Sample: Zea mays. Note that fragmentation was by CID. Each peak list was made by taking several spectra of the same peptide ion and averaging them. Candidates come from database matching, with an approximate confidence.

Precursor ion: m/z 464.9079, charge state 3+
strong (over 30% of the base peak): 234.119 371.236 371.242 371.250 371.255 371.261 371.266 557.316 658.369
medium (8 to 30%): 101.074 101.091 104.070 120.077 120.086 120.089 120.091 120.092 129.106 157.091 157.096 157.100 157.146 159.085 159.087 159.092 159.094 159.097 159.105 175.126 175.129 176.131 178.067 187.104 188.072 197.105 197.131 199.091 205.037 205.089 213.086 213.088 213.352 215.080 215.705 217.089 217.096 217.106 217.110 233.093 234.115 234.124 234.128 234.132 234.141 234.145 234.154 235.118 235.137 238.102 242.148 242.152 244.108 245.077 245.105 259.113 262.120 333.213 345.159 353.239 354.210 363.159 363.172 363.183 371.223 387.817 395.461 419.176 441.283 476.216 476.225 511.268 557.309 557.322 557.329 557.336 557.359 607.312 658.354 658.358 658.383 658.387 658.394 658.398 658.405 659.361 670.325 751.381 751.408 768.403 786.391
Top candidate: NFTMLQTWPVR
Match probability: 0.99
Modified residues: none | Monoisotopic mass: 1391.7020 Da | Explained intensity: 18%
Annotation:
m/z 371.242: y3
m/z 658.369: y5
m/z 159.092: Imm-W
m/z 101.074: Imm-Q
m/z 234.124: a2
m/z 262.120: b2
m/z 345.159: b3-H2O
m/z 354.210: y3-NH3
m/z 363.172: b3
m/z 557.309: y9-H2O^2+
m/z 557.322: y4
m/z 244.108: b2-H2O